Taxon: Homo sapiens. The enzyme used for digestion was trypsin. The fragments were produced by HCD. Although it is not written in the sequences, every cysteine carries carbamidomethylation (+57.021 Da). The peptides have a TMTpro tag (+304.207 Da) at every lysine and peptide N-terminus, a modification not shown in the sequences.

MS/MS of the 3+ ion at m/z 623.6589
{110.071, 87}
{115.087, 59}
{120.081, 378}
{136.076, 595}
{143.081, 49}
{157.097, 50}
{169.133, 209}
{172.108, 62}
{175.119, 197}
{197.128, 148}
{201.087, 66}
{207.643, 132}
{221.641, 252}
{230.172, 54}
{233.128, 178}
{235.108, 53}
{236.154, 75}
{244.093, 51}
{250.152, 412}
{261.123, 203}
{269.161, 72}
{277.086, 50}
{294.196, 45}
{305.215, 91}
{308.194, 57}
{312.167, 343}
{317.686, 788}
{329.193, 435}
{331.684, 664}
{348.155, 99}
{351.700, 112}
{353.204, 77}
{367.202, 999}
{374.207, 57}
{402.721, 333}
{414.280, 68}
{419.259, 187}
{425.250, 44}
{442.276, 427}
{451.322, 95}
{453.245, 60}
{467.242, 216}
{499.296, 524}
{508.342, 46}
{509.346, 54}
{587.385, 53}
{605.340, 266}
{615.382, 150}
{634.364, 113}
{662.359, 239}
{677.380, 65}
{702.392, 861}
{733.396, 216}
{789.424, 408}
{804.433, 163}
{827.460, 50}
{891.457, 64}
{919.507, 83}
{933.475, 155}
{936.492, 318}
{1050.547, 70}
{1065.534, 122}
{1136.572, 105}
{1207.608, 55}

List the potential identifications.
HGYAAEFSPYLPGR (99%)

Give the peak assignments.
367.202 b(4)^2, 702.392 y(6), 331.684 b(3)^2, 136.076 imm. Y, 499.296 b(2), 329.193 y(3), 442.276 b(1), 250.152 b(2)^2, 789.424 y(7), 120.081 imm. F, 312.167 y(3)-NH3, 402.721 b(5)^2, 936.492 y(8), 605.340 y(5), 221.641 b(1)^2, 662.359 b(3), 733.396 b(4), 467.242 b(6)^2, 261.123 int(PY), 175.119 y(1), 233.128 int(PY-CO), 804.433 b(5), 933.475 b(6), 1065.534 y(9), 634.364 a(3), 351.700 y(6)^2, 1136.572 y(10), 348.155 int(AEF), 305.215 whole tag, 110.071 imm. H, 414.280 a(1), 201.087 int(AE), 115.087 int(AA-CO), 374.207 int(PYL), 1207.608 y(11), 235.108 int(YA), 143.081 int(AA), 425.250 y(4)-NH3

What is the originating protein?
Peroxisomal targeting signal 2 receptor (PEX7, O00628), residues 18 to 31.

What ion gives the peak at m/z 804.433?
That's b(5) at m/z 804.433, in other words the first 5 residues (HGYAA), charge 1+.

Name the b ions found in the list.
b1, b2, b3, b4, b5 and b6.